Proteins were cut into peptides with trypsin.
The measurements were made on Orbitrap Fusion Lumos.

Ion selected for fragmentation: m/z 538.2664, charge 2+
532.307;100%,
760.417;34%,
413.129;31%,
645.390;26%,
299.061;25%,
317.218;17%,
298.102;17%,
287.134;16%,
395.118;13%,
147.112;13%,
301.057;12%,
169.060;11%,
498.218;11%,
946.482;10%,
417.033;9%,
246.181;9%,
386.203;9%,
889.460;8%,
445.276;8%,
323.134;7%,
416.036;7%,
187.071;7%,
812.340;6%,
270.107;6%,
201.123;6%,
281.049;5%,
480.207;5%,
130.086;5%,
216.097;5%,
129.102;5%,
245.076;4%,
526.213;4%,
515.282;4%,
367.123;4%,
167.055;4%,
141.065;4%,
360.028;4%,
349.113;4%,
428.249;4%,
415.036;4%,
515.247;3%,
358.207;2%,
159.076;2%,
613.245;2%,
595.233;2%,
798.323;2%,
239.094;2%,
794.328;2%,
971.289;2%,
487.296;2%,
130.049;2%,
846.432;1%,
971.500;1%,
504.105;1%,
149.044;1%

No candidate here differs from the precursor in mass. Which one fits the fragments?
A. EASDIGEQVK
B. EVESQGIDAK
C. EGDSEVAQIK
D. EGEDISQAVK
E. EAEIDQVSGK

EGEDISQAVK, choice D.

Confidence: very high
Ions assigned: [(147.112, "y1"), (246.181, "y2"), (317.218, "y3"), (445.276, "y4"), (532.307, "y5"), (645.390, "y6"), (760.417, "y7"), (889.460, "y8"), (946.482, "y9"), (187.071, "b2"), (129.102, "y1-H2O"), (130.086, "y1-NH3"), (428.249, "y4-NH3"), (515.282, "y5-NH3"), (169.060, "b2-H2O"), (298.102, "b3-H2O"), (413.129, "b4-H2O"), (526.213, "b5-H2O"), (613.245, "b6-H2O"), (812.340, "b8-H2O"), (159.076, "a2"), (201.123, "int IS"), (216.097, "int SQ"), (245.076, "int ED"), (287.134, "int SQA"), (386.203, "int SQAV")]